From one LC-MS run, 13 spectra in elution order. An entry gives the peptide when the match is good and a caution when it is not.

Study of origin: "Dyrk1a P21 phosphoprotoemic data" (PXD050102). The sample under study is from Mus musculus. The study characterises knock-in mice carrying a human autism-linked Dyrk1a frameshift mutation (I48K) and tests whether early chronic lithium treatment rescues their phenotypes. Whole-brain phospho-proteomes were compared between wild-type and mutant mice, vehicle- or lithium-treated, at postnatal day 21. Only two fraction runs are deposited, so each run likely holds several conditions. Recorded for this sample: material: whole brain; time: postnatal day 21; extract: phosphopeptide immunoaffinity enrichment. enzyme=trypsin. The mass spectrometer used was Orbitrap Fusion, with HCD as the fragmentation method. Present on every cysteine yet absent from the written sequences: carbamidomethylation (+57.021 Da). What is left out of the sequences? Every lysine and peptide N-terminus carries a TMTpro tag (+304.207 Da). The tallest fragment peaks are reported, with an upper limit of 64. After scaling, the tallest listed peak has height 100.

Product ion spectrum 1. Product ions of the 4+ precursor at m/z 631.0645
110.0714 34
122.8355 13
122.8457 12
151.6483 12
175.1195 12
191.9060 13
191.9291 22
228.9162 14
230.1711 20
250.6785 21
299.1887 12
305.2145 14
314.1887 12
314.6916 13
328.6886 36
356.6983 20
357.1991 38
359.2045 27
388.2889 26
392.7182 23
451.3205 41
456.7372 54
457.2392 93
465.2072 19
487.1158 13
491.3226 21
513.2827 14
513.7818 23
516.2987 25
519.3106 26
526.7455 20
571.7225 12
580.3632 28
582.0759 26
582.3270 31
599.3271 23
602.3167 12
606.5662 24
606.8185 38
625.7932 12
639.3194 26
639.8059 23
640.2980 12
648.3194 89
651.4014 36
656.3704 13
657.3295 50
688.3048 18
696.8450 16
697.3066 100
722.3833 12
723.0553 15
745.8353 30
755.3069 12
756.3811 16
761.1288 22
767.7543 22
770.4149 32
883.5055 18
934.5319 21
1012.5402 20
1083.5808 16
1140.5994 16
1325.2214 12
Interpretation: RHS[+79.9663]TEGPEDPPPWAEK
Probability correct: 60%
Alternative assignments: RHST[+79.9663]EGPEDPPPWAEK, probability 40%
These differ only in where the modification sits.
Source protein: Ankyrin repeat domain 34A (Ankrd34a, B2RW11)
Fragment ions (first sequence):
110.07 imm(H)
305.21 intact tag
451.32 y1
465.21 b9^3
516.30 y6^2
526.75 b6^2
580.36 y2
606.57 precursor-H3PO4^4
606.82 precursor-H3PO4^4 13C
648.32 b9-H3PO4^2
651.40 y3
688.30 b9-H2O^2
696.85 b10-H3PO4^2
697.31 b9^2
745.84 b10^2
934.53 y5

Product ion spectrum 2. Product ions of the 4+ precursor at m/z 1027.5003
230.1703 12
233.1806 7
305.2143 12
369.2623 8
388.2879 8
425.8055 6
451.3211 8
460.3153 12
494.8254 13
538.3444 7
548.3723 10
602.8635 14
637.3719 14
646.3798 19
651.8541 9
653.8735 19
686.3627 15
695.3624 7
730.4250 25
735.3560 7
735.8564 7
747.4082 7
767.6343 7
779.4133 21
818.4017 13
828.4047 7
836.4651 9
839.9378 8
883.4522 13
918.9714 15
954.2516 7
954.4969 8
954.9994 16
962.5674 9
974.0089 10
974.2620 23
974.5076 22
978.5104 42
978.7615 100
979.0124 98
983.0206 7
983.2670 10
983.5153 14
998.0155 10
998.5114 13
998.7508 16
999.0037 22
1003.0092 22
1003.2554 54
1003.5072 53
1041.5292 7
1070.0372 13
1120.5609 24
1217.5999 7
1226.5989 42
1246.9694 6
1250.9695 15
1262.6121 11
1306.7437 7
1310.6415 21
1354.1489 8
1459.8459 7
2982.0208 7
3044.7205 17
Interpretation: KLS[+79.9663]S[+79.9663]SESPAPDTGSSAASGEADTSRPGTQQK
Probability correct: 40%
Alternative assignments: KLS[+79.9663]SS[+79.9663]ESPAPDTGSSAASGEADTSRPGTQQK, probability 40%; KLS[+79.9663]SSES[+79.9663]PAPDTGSSAASGEADTSRPGTQQK, probability 10%; KLSS[+79.9663]S[+79.9663]ESPAPDTGSSAASGEADTSRPGTQQK, probability 5%
These differ only in where the modification sits.
Source protein: Kinesin-like protein KIF21A (Kif21a, Q9QXL2)
Fragment ions (first sequence):
305.21 intact tag
369.26 b1^2
425.81 b2^2
451.32 y1
460.32 b3-H3PO4^2
651.85 b6-H3PO4^2
653.87 y9^2
695.36 b7-H3PO4^2
735.36 b7-H2O^2
735.86 b7-NH3^2
779.41 b9-H3PO4^2
828.40 b9^2
839.94 y13^2
883.45 y14^2
918.97 y15^2
954.50 y16^2
955.00 y16^2 13C
962.57 y6
998.02 y17^2
998.51 y17^2 13C
1003.01 precursor-H3PO4^4
1003.26 precursor-H3PO4^4 13C
1003.51 precursor-H3PO4^4 13C2
1041.53 y18^2
1070.04 y19^2
1120.56 y20^2
1217.60 y22-H2O^2
1226.60 y22^2
1306.74 y9
1310.64 y24^2
1354.15 y25^2

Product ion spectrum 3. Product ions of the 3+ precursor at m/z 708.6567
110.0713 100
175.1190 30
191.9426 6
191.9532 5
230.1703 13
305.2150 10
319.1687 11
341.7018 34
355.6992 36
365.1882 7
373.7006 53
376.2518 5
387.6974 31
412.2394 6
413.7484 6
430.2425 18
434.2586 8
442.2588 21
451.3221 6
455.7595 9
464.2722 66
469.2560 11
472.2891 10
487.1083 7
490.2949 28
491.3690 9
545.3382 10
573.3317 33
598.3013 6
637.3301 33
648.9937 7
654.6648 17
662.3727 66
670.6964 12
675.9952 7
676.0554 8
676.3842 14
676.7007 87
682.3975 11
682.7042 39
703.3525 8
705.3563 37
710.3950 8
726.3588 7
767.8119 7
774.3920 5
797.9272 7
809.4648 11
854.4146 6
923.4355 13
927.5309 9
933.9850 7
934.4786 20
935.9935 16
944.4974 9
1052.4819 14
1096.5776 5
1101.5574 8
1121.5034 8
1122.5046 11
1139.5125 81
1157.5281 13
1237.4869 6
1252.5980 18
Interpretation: ANM[+15.9949]HISES[+79.9663]QQEFFR
Probability correct: 98%
Modifications: oxidation on M3 and phosphorylation on S8 | Monoisotopic mass: 2122.9468 Da | Source protein: Uncharacterized protein C1orf21 homolog (Q8K207)
Fragment ions:
110.07 imm(H)
175.12 y1
305.22 intact tag
376.25 b1
387.70 b4^2
469.26 y3
472.29 b2-H2O
490.29 b2
573.33 b3-CH4SO
598.30 y4
637.33 b3
676.00 precursor-H3PO4^3
710.40 b4-CH4SO
726.36 y5
774.39 b4
854.41 y6
923.44 y7-H3PO4
1052.48 y8-H3PO4
1139.51 y9-H3PO4
1237.49 y9
1252.60 y10-H3PO4

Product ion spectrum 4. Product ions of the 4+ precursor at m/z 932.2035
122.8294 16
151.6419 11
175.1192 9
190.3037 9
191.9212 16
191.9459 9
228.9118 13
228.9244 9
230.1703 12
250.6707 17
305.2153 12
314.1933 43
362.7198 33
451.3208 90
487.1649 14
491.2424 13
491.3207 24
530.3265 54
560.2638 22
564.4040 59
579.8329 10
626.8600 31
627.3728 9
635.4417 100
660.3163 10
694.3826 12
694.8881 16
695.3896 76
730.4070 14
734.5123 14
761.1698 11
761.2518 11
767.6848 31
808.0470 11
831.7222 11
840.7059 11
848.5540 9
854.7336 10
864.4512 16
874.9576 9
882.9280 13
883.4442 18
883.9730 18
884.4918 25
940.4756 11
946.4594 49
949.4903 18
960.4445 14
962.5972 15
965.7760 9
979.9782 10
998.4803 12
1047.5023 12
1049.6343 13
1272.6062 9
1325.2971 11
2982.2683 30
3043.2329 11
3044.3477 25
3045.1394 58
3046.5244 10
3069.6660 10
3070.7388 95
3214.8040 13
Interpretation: NNTAKNHPGS[+79.9663]DTS[+79.9663]PEAEASSGGGGVALK
Probability correct: 30%
Alternative assignments: NNTAKNHPGSDTS[+79.9663]PEAEAS[+79.9663]SGGGGVALK, probability 20%; NNTAKNHPGSDT[+79.9663]S[+79.9663]PEAEASSGGGGVALK, probability 15%
These differ only in where the modification sits.
Fragment ions (first sequence):
305.22 intact tag
451.32 y1
564.40 y2
635.44 y3
695.39 y13-H2O^2
734.51 y4
848.55 y6
962.60 y8
1049.63 y9

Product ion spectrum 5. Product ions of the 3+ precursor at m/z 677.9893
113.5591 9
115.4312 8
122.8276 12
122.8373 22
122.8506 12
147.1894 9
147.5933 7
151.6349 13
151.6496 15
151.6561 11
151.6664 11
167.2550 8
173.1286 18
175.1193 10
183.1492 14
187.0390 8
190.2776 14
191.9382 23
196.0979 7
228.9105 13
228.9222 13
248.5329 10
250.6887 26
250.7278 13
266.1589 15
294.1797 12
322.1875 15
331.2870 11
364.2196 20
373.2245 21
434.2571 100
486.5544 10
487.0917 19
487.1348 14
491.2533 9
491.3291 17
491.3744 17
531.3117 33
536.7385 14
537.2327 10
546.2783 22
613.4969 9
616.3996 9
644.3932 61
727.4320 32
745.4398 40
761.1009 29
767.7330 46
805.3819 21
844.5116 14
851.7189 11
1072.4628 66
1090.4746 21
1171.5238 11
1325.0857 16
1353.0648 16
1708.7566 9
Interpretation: EPITVSS[+79.9663]EQMSHFR
Probability correct: 75%
Alternative assignments: EPITVS[+79.9663]SEQMSHFR, probability 20%
These differ only in where the modification sits.
Source protein: Carbonic anhydrase 2 (Ca2, P00920)
Fragment ions (first sequence):
175.12 y1
322.19 y2
434.26 b1
531.31 b2
546.28 y4
616.40 a3
644.39 b3
727.43 b4-H2O
745.44 b4
805.38 y6
844.51 b5
1090.47 y9-H3PO4

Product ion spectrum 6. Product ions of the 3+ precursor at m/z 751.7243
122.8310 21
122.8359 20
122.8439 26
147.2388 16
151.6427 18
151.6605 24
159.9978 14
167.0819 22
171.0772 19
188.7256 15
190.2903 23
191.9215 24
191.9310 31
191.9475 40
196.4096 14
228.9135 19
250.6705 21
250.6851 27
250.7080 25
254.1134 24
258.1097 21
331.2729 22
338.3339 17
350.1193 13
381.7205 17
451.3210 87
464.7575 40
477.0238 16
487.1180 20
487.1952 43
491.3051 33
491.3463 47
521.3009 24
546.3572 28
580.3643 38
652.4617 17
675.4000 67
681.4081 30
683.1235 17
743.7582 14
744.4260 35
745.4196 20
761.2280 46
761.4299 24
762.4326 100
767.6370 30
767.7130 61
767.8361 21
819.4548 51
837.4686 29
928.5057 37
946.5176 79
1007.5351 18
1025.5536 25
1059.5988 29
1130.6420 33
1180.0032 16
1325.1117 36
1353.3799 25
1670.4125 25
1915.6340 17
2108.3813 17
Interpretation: LGAESPSIASTSS[+79.9663]TEK
Probability correct: 45%
Alternative assignments: LGAESPSIASTS[+79.9663]STEK, probability 45%
These differ only in where the modification sits.
Source protein: Plakophilin-4 (Pkp4, Q68FH0)
Fragment ions (first sequence):
258.11 internal GAE
451.32 y1
546.36 b3
580.36 y2
675.40 b4
681.41 y3
744.43 b5-H2O
762.43 b5
837.47 y5-H3PO4
928.51 b7-H2O
946.52 b7
1025.55 y7-H3PO4
1059.60 b8
1130.64 b9

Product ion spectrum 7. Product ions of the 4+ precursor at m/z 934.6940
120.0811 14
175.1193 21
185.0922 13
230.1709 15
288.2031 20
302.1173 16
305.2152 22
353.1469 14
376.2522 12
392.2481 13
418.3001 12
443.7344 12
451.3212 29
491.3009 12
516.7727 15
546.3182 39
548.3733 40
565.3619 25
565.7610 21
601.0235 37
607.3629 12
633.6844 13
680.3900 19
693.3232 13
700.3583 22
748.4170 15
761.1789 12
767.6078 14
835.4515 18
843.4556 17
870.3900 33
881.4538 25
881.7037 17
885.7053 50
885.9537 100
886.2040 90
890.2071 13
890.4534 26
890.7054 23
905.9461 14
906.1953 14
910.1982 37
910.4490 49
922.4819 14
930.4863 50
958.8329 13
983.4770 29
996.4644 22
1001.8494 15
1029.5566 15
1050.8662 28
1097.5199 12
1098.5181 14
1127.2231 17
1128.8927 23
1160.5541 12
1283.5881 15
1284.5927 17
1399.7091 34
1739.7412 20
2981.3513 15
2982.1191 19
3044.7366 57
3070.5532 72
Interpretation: SPKS[+79.9663]DKGHS[+79.9663]PEDDWTEFSSEEIR
Probability correct: 70%
Alternative assignments: S[+79.9663]PKSDKGHS[+79.9663]PEDDWTEFSSEEIR, probability 10%; S[+79.9663]PKS[+79.9663]DKGHSPEDDWTEFSSEEIR, probability 5%
These differ only in where the modification sits.
Source protein: 480-kDa ankyrinG (Ank3, W6PPR4)
Fragment ions (first sequence):
120.08 imm(F)
175.12 y1
288.20 y2
305.22 intact tag
392.25 b1
910.20 precursor-H3PO4^4
910.45 precursor-H3PO4^4 13C
996.46 y8
1097.52 y9
1098.52 y9 13C
1160.55 b12-H2O^2
1283.59 y10
1284.59 y10 13C
1739.74 y14

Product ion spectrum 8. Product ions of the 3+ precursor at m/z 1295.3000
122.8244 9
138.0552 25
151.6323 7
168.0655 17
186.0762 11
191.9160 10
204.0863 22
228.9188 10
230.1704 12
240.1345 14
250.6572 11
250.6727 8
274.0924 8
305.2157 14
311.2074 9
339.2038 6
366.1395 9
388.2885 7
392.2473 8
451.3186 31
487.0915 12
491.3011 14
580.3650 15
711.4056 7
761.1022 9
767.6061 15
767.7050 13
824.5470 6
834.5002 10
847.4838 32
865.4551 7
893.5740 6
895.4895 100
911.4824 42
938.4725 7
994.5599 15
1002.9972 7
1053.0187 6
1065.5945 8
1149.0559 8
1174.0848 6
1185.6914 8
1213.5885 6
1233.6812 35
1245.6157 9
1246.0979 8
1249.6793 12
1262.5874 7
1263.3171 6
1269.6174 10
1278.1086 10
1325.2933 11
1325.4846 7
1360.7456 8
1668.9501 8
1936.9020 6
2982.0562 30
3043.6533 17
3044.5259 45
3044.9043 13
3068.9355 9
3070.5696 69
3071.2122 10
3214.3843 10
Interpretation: SKS[+79.9663]M[+15.9949]TSELEEM[+15.9949]EYEQQPAAVPSMEK
Probability correct: 60%
Alternative assignments: SKSM[+15.9949]TS[+79.9663]ELEEM[+15.9949]EYEQQPAAVPSMEK, probability 25%; SKSM[+15.9949]T[+79.9663]SELEEM[+15.9949]EYEQQPAAVPSMEK, probability 15%
These differ only in where the modification sits.
Source protein: SH3 and multiple ankyrin repeat domains protein 1 (Shank1, D3YZU4)
Fragment ions (first sequence):
240.13 internal PAA
305.22 intact tag
339.20 internal PAAV
392.25 b1
451.32 y1
580.37 y2
711.41 y3
824.55 b2
893.57 b3-H3PO4
895.49 y5
938.47 b11-H3PO4^2
994.56 y6
1003.00 b12-H3PO4^2
1065.59 y7
1149.06 b14-H3PO4^2
1233.68 y9

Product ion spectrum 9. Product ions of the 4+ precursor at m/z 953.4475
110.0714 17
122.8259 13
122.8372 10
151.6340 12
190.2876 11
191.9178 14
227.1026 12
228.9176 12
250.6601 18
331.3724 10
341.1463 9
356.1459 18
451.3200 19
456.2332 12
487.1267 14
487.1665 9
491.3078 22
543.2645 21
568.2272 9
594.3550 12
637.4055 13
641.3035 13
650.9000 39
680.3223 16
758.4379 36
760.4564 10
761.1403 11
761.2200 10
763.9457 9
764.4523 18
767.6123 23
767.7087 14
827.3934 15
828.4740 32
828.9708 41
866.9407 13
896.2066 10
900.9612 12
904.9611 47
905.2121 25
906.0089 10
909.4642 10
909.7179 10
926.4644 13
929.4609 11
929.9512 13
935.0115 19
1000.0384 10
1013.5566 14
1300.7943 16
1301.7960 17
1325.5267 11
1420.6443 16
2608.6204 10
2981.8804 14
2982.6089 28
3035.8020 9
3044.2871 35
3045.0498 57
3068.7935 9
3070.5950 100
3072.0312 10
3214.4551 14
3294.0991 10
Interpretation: TRPTILGSGLPEEPDQS[+79.9663]LSS[+79.9663]PEEVFHSGHSR
Probability correct: 50%
Alternative assignments: TRPTILGSGLPEEPDQSLS[+79.9663]S[+79.9663]PEEVFHSGHSR, probability 30%; TRPTILGSGLPEEPDQS[+79.9663]LS[+79.9663]SPEEVFHSGHSR, probability 10%
These differ only in where the modification sits.
Source protein: Early estrogen-induced gene 1 protein (Eeig1, Q78T81)
Fragment ions (first sequence):
110.07 imm(H)
341.15 internal PDQ
356.15 internal PEE
456.23 y4
543.26 y5
568.23 internal PEEPD
594.36 b9^2
641.30 y11^2
650.90 b10^2
680.32 y6
760.46 b4
763.95 b12^2
827.39 y7
828.47 b13^2
828.97 b13^2 13C
926.46 y8
1300.79 b10
1301.80 b10 13C
1420.64 y26-H3PO4^2

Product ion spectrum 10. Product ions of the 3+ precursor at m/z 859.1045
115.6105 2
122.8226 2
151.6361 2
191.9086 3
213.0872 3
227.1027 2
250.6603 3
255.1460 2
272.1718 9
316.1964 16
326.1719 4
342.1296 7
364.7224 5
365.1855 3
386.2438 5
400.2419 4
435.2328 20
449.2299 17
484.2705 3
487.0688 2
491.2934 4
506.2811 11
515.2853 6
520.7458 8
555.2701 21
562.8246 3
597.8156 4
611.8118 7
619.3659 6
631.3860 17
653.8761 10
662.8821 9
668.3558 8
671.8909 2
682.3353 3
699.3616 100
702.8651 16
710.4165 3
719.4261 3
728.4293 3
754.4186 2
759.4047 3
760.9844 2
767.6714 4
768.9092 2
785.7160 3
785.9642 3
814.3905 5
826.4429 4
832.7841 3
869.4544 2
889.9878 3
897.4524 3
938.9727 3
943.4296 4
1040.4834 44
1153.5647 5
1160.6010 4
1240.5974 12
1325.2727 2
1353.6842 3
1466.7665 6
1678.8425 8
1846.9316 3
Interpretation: RTS[+79.9663]PAPDILSLPEDPCLGPR
Probability correct: 90%
Alternative assignments: RT[+79.9663]SPAPDILSLPEDPCLGPR, probability 10%
These differ only in where the modification sits.
Modifications: phosphorylation on S3 | Monoisotopic mass: 2574.2838 Da | Source protein: Capping protein, Arp2/3 and myosin-I linker protein 2 (Carmil2, Q3V3V9)
Fragment ions (first sequence):
213.09 internal PD
227.10 internal PE
255.15 y2-NH3
272.17 y2
316.20 b3-H3PO4^2
326.17 internal PDI
342.13 internal PED
364.72 b4-H3PO4^2
365.19 b3^2
400.24 b5-H3PO4^2
449.23 b5^2
506.28 b7-H3PO4^2
520.75 y9^2
555.27 b7^2
562.82 b8-H3PO4^2
611.81 b8^2
619.37 b9-H3PO4^2
631.39 b3-H3PO4
662.88 b10-H3PO4^2
668.36 b9^2
682.34 y6-NH3
699.36 y6
702.87 b10-H2O^2
719.43 b11-H3PO4^2
759.40 b11-H2O^2
814.39 y7
826.44 precursor-H3PO4^3
869.45 a5
889.99 b14-H3PO4^2
897.45 b5
938.97 b14^2
943.43 y8
1040.48 y9
1153.56 y10
1240.60 y11
1353.68 y12
1466.77 y13
1678.84 y15
1846.93 y17

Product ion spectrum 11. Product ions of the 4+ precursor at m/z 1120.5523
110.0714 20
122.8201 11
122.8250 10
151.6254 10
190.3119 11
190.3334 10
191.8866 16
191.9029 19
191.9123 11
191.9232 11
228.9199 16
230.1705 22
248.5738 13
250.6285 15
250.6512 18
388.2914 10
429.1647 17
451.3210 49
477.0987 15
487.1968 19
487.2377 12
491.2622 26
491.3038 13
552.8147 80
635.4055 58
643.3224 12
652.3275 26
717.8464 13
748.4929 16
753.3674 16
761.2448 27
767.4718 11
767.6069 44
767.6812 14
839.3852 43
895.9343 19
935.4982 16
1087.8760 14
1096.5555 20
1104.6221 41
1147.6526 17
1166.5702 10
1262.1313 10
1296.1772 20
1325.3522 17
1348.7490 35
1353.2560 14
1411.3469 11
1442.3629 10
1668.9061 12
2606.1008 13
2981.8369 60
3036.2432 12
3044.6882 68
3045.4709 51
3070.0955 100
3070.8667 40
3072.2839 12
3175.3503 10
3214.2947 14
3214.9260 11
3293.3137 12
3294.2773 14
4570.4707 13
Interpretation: VESLSDGSSHMAGDLPS[+79.9663]DEDEGEDDKLNILPSK
Probability correct: 90%
Modifications: phosphorylation on S17 | Monoisotopic mass: 4478.1506 Da | Source protein: Zinc finger and BTB domain-containing protein 18 (Zbtb18, Q9WUK6)
Fragment ions:
110.07 imm(H)
451.32 y1
635.41 y3
643.32 b10-H2O^2
652.33 b10^2
717.85 b11^2
748.49 y4
753.37 b12^2
839.39 b14^2
895.93 b15^2
935.50 b6
1166.57 b9
1296.18 y18-H3PO4^2
3045.47 y22

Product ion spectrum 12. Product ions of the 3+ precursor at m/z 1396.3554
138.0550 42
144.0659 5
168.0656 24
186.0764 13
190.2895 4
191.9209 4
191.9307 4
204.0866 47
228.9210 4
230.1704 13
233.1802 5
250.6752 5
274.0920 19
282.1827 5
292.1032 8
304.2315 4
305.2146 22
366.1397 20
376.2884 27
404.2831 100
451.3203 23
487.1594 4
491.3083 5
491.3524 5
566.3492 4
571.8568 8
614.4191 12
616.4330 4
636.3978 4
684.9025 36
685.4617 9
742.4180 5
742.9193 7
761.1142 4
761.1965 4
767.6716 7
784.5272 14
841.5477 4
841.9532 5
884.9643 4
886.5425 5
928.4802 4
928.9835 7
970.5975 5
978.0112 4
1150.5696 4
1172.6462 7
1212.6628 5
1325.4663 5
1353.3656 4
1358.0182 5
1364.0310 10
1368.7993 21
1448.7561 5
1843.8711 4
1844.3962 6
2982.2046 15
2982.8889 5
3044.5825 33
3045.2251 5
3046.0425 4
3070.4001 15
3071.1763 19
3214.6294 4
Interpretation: VPIAVGESDFENLNTEDVSS[+79.9663]ESDPEGSKDK
Probability correct: 55%
Alternative assignments: VPIAVGESDFENLNTEDVSSES[+79.9663]DPEGSKDK, probability 35%; VPIAVGESDFENLNTEDVS[+79.9663]SESDPEGSKDK, probability 5%
These differ only in where the modification sits.
Source protein: Sodium channel protein type 8 subunit alpha (Scn8a, Q9WTU3)
Fragment ions (first sequence):
282.18 internal PIA
305.21 intact tag
376.29 a1
404.28 b1
451.32 y1
491.31 y3-NH3^2
566.35 y2
571.86 y5^2
614.42 b3
684.90 y7^2
685.46 b4
742.42 y8^2
742.92 y8^2 13C
784.53 b5
841.55 b6
884.96 y11-H3PO4^2
928.48 y12-H3PO4^2
928.98 y12-H3PO4^2 13C
970.60 b7
978.01 y13-H3PO4^2
1150.57 y16-H3PO4^2
1172.65 b9
1368.80 y7
1448.76 b11
1843.87 y28^2

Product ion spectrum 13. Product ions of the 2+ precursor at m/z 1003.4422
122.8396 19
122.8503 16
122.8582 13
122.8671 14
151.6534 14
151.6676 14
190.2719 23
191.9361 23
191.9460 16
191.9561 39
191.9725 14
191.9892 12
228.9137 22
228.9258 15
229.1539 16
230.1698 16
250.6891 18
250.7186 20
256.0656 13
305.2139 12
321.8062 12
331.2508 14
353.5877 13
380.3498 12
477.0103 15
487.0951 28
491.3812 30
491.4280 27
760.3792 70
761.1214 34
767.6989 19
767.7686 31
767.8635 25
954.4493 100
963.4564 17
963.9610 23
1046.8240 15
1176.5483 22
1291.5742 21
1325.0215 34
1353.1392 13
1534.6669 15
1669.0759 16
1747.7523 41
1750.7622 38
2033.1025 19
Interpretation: S[+79.9663]QDDAMVDYFFQR
Probability correct: 90%
Modifications: phosphorylation on S1 | Monoisotopic mass: 2004.8613 Da | Source protein: Pumilio homolog 1 (Pum1, Q80U78)
Fragment ions:
305.21 intact tag
760.38 y5
954.45 precursor-H3PO4^2
1176.55 y9
1291.57 y10
1534.67 y12